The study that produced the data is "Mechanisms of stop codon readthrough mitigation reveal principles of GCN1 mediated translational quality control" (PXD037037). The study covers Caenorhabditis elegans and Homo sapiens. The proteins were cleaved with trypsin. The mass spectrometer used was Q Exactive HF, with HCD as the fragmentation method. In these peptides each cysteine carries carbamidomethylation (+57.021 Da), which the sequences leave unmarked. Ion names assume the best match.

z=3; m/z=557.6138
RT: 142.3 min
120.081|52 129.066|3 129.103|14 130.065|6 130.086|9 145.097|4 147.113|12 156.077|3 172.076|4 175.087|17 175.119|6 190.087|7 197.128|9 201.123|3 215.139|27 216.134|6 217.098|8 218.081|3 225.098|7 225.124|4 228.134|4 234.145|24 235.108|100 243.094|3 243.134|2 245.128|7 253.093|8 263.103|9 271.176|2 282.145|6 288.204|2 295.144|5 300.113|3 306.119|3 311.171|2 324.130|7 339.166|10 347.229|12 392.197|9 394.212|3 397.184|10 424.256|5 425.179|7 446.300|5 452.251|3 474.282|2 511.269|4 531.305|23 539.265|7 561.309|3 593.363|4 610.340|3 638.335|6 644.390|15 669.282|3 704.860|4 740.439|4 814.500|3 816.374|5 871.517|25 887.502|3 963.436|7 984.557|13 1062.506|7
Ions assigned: 147.113 y1 +K, 234.145 y2 +S, 347.229 y3 +L, 446.300 y4 +V, 593.363 y5 +F, 740.439 y6 +F, 887.502 y7 +F, 984.557 y8 +P, 561.309 y9++ +H, 704.860 y12++ +TAD, 263.103 b2 +DF, 129.103 y1-H2O, 130.086 y1-NH3, 216.134 y2-H2O, 215.139 y4-NH3++, 235.108 a2, 201.123 internal-LS, 225.098 internal-DH-CO, 245.128 internal-PF, 253.093 internal-DH, 295.144 internal-FF, 324.130 internal-ADH, 392.197 internal-PFF, 394.212 internal-FFV, 425.179 internal-TADH, 539.265 internal-PFFF, 638.335 internal-PFFFV, 120.081 imm F
Likeliest peptide: DFTADHPFFFVLSK (prob. 0.99)
PTMs: none
Molecular formula: C82H111N17O21
Calculated monoisotopic mass: 1669.8140 Da
Share of listed intensity explained: 62%
Bond coverage: 10 of 13
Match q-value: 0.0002
Protein: Serpin domain-containing protein (srp-7, A9Z1L1)
Location: 349-362
Species: Caenorhabditis elegans
Neutral mass: 1669.820 Da
Residues whose order the peaks leave open: D1-F2, T3-D5